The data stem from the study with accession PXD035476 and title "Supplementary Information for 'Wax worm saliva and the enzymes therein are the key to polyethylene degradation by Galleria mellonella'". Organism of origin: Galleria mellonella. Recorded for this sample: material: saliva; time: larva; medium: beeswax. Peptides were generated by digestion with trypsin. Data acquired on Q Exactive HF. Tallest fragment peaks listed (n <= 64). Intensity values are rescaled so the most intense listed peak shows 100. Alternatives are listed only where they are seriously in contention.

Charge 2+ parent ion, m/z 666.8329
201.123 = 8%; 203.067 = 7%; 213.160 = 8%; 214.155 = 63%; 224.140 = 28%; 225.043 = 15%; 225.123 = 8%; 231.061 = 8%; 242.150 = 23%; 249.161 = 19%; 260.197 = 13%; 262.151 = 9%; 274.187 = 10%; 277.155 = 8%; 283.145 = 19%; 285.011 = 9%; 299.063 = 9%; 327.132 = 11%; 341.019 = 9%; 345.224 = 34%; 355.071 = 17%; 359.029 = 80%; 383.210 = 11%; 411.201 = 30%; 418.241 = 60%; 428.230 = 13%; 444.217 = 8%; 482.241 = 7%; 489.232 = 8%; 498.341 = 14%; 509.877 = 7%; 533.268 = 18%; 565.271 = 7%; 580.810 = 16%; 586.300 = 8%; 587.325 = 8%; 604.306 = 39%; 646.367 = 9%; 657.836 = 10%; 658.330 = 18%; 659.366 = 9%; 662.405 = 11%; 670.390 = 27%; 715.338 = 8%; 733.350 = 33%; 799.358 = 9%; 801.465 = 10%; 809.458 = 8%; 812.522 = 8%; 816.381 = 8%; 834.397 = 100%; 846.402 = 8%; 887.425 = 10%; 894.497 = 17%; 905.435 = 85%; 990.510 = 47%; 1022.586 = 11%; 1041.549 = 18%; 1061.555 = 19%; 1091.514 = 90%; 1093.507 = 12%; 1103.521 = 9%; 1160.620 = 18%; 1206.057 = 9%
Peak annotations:
y2 +VR: 274.187
y4 +GS: 418.241
y5 +D: 533.268
y6 +A: 604.306
y7 +E: 733.350
y8 +T: 834.397
y9 +A: 905.435
y10 +W: 1091.514
b2 +QL: 242.150
b3 +W: 428.230
y6-H2O: 586.300
y7-H2O: 715.338
y8-H2O: 816.381
y9-H2O: 887.425
y9-H2O++: 444.217
b2-H2O: 224.140
b2-NH3: 225.123
b3-NH3: 411.201
b4-NH3: 482.241
a2: 214.155
Assignment: QLWATEADGSVR
Est. probability: 0.99
PTMs: none; Molecular formula: C57H89N17O20; Intensity explained: 50%; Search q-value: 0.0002; Protein: Venom dipeptidyl peptidase 4 (LOC113517033, A0A6J1WPV0); Species: Galleria mellonella; Order taken from the database: Q1-L2, G9-S10, V11-R12